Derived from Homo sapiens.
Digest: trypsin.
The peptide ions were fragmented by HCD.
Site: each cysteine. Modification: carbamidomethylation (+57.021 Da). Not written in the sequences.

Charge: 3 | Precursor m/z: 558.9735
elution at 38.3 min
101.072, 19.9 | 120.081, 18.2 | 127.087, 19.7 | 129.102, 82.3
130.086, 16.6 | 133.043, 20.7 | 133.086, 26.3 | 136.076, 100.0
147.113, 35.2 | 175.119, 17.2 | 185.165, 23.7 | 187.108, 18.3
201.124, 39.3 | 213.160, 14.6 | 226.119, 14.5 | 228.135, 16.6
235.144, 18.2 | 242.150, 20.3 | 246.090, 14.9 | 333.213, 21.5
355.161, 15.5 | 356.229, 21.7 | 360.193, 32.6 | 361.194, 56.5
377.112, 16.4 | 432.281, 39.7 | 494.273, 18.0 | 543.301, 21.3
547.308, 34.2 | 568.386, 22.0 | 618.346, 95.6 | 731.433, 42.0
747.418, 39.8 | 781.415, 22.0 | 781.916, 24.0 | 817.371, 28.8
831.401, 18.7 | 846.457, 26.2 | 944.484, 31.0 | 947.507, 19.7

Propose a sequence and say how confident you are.
INKLVCTDIADVSVK
ID confidence: almost certain, 99%
Could also be: none found

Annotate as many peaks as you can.
618.346 y6, 129.102 y1-H2O, 731.433 y7, 432.281 y4, 147.113 y1, 547.308 y5, 944.484 b8, 846.457 y8, 781.916 y14^2 iso1, 568.386 b5, 781.415 y14^2, 356.229 b3, 333.213 y3, 133.043 C(cam) immonium, 947.507 y9, 130.086 y1-NH3, 228.135 b2, 377.112 internal-CTD

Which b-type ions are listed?
b2, b3, b5 and b8.

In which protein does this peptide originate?
mRNA cap guanine-N(7) methyltransferase (RNMT, O43148), residues 220 to 234.